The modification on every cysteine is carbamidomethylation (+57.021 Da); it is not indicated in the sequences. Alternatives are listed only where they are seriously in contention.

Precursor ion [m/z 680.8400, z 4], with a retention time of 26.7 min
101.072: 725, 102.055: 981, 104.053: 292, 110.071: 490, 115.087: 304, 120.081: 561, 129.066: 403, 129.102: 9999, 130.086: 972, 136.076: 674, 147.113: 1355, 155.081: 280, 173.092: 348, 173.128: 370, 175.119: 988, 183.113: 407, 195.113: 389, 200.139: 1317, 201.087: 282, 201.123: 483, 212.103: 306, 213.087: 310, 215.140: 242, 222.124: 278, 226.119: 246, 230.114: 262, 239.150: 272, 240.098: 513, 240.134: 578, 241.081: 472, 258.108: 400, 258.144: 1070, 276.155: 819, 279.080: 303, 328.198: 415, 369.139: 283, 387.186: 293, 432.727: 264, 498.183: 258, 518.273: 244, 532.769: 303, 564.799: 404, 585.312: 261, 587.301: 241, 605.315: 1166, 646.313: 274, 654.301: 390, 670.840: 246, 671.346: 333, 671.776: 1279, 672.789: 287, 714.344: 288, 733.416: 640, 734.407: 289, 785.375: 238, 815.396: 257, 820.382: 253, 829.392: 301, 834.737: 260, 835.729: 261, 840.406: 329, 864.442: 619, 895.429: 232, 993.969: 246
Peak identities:
129.102,y1-H2O
147.113,y1
200.139,b2
605.315,y5
258.144,y2-H2O
102.055,imm E
130.086,y1-NH3
276.155,y2
101.072,imm Q
733.416,y6
864.442,y7
328.198,b3
183.113,b2-NH3
532.769,y9 2+
387.186,y3-H2O
104.053,imm M
714.344,b6
432.727,y7 2+
585.312,b10 2+
815.396,b21 3+
993.969,b17 2+
518.273,y4
587.301,y5-H2O
785.375,b7
895.429,y15-NH3 2+
Call: AKQEQEAKQKLEEDAEMKSLEEK selected as M+1, probability 80%; AKQEQEAKQ[+0.9840]KLEEDAEMKSLEEK, probability 5%
Protein's organism: Homo sapiens

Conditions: The material is from Homo sapiens. Sample details: material: peripheral blood mononuclear cells; treatment: inflammatory stimulation; extract: cytoplasmic protein fraction; method: Q Exactive, shotgun LC-MS/MS. The protein sample was treated with trypsin for digestion. Fragmented by HCD.